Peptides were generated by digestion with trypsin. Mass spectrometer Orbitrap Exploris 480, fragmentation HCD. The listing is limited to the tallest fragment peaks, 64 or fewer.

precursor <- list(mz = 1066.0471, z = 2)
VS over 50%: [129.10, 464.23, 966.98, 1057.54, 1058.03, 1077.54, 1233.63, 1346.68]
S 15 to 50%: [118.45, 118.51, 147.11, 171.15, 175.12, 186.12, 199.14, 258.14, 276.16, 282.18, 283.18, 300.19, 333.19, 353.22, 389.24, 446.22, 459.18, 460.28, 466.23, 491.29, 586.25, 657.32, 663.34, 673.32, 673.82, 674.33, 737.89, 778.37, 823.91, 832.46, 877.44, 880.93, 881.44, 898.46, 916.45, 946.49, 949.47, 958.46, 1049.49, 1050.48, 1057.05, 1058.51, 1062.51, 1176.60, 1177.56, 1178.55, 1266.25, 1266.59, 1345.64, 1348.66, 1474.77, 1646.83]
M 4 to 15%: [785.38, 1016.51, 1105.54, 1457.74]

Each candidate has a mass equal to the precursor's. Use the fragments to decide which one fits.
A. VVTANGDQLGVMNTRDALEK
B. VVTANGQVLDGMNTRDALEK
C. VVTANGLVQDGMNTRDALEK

Answer: A, VVTANGDQLGVMNTRDALEK. b and y ions with a match: 22 for A, 15 for B and 15 for C.

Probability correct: 99%
Interpreted peaks: 129.10 = y1-H2O; 147.11 = y1; 171.15 = a2; 199.14 = b2; 258.14 = y2-H2O; 276.16 = y2; 282.18 = b3-H2O; 300.19 = b3; 353.22 = b4-H2O; 389.24 = y3; 460.28 = y4; 657.32 = b7; 737.89 = y13²⁺; 785.38 = b8; 823.91 = y15²⁺; 832.46 = y7; 880.93 = y16²⁺; 881.44 = b9-NH3; 898.46 = b9; 916.45 = y17²⁺; 946.49 = y8; 958.46 = y18-NH3²⁺; 966.98 = y18²⁺; 1016.51 = y19²⁺; 1057.54 = prec-NH3²⁺; 1077.54 = y9; 1176.60 = y10; 1233.63 = y11; 1457.74 = y13-NH3; 1474.77 = y13; 1646.83 = y15